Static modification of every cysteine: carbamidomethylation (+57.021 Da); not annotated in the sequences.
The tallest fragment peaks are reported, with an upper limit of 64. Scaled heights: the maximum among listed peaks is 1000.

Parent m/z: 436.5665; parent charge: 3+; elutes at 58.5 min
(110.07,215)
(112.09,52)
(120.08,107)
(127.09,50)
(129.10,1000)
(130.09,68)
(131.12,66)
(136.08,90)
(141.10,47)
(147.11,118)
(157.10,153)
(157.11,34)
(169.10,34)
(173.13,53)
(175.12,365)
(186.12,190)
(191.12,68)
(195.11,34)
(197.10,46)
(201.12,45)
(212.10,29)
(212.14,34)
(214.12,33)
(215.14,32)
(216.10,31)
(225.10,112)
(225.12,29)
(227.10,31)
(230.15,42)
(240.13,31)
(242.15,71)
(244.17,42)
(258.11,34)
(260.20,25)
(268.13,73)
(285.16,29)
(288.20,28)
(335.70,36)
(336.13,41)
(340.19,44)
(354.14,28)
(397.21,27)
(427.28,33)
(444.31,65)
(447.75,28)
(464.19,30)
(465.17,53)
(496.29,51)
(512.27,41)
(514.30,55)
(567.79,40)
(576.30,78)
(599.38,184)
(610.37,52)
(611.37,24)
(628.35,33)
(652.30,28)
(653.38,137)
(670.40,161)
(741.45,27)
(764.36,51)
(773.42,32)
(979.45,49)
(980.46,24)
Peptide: [Carbamyl]-IQESHPELRR
Match confidence: firm
Not ruled out: none found
Formula: C54H90N20O18; Monoisotopic mass: 1306.6742 Da; Precursor error: +2.7 ppm; Matched intensity: 59%; Bond coverage: 6 of 9; Protein match: Sideroflexin-1 (SFXN1, Q9H9B4); Residues: 306-315; Precursor neutral mass: 1306.678 Da
Ion assignments: 110.07 -> imm(H) | 112.09 -> imm(R-NH3) | 129.10 -> a1 | 157.10 -> b1 | 157.11 -> y1-H2O | 175.12 -> y1 | 197.10 -> internal SH-CO | 225.10 -> internal SH | 227.10 -> internal PE | 258.11 -> internal QE | 268.13 -> b2-NH3 | 285.16 -> b2 | 335.70 -> y5^2+ | 336.13 -> internal ESH-H2O | 340.19 -> internal PEL | 354.14 -> internal ESH | 427.28 -> y3-NH3 | 444.31 -> y3 | 447.75 -> y7^2+ | 496.29 -> internal PELR | 512.27 -> y8^2+ | 567.79 -> y9-NH3^2+ | 576.30 -> y9^2+ | 653.38 -> y5-NH3 | 670.40 -> y5

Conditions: This one is from Homo sapiens. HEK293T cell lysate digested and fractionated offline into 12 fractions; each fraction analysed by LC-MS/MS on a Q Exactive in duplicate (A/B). Conditions of this sample: strain: HEK293T; material: cells; method: Q Exactive, data-dependent MS/MS. The enzyme used for digestion was trypsin. Ions fragmented via HCD.